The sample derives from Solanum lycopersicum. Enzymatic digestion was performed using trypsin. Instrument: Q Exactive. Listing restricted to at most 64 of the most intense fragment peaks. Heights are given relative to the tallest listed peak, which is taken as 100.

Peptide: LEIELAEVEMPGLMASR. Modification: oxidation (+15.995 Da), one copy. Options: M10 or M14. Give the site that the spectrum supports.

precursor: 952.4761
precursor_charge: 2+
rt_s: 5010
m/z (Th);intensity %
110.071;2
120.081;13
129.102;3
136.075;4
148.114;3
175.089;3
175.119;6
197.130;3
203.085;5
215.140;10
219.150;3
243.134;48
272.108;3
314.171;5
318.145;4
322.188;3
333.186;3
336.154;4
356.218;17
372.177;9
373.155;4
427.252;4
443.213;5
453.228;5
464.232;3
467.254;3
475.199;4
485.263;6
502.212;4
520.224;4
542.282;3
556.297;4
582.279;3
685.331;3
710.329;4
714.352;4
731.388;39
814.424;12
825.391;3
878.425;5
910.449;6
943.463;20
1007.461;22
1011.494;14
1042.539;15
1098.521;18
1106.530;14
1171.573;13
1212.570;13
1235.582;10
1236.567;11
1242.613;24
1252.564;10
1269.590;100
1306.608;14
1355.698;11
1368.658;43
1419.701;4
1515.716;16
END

Result: site M10, LEIELAEVEM(ox)PGLMASR. There is a fit between y4 at 464.232 and y7 at 731.388 and M10, and none between y4 at 464.232 and y7 at 731.388 and M14.

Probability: 99%
Fragment ions: 175.119 -> y1 | 215.140 -> a2 | 243.134 -> b2 | 314.171 -> int(ELA) | 333.186 -> y3 | 356.218 -> b3 | 372.177 -> int(EIE) | 427.252 -> int(IELA) | 443.213 -> int(ELAE) | 464.232 -> y4 | 467.254 -> b4-H2O | 485.263 -> b4 | 714.352 -> y7-NH3 | 731.388 -> y7 | 814.424 -> y8-CH4SO | 878.425 -> y8 | 943.463 -> p-H2O^2 | 1007.461 -> y9 | 1042.539 -> y10-CH4SO | 1106.530 -> y10 | 1171.573 -> y11-CH4SO | 1235.582 -> y11 | 1242.613 -> y12-CH4SO | 1306.608 -> y12 | 1355.698 -> y13-CH4SO | 1419.701 -> y13
Probably co-isolated: MASTFVGNSTSIQEMFR [z=2] - 203.085 -> b2 | 322.188 -> y2 | 453.228 -> y3 | 710.329 -> y5 | 910.449 -> y7 | 1011.494 -> y8 | 1098.521 -> y9 | 1212.570 -> y10 | 1269.590 -> y11 | 1368.658 -> y12